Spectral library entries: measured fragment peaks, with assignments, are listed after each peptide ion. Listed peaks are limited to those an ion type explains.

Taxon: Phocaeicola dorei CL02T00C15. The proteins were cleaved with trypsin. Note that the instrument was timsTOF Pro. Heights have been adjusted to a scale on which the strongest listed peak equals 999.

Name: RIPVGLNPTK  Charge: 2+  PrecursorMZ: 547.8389
(248.158,38)(y2) (270.192,33)(b2) (345.212,182)(y3) (375.731,30)(b7++) (424.262,41)(b8++) (441.241,41)(y4-H2O)
(442.225,48)(y4-NH3) (459.255,82)(y4) (466.271,29)(b9-NH3++) (466.315,95)(b4) (474.784,64)(b9++) (506.307,30)(b5-NH3)
(523.335,261)(b5) (538.832,134)(precursor-H2O++) (539.327,279)(precursor-NH3++) (572.337,31)(y5) (608.423,135)(a6) (636.417,305)(b6)
(722.463,119)(a7) (750.461,999)(b7) (825.479,113)(y8) (920.558,46)(y9-H2O) (948.560,96)(b9)
Reliability: firm, 99%

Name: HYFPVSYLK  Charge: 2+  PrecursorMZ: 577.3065
(242.184,115)(y2-H2O) (260.195,180)(y2) (273.133,342)(b4++) (273.136,385)(a2) (301.129,656)(b2) (344.199,104)(FPV internal)
(357.178,74)(b6-H2O++) (423.261,85)(y3) (430.186,575)(b3-H2O) (431.228,69)(FPVS internal) (448.197,743)(b3) (507.257,113)(YFPV internal)
(510.294,143)(y4) (616.320,152)(a5) (644.321,181)(b5) (703.358,79)(a6) (706.412,999)(y6) (713.338,636)(b6-H2O)
(731.353,424)(b6) (853.481,815)(y7) (866.418,73)(a7) (894.410,430)(b7) (1007.501,136)(b8) (1016.544,264)(y8)
Reliability: firm, 99%

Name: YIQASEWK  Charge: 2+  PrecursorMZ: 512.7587
(249.161,243)(a2) (277.151,62)(b2) (333.189,102)(y2) (365.680,61)(y6-H2O++) (366.179,104)(y6-NH3++) (405.214,94)(b3)
(549.267,138)(y4) (620.305,430)(y5) (730.353,301)(y6-H2O) (731.336,476)(y6-NH3) (748.360,999)(y6) (861.442,153)(y7)
Reliability: firm, 99%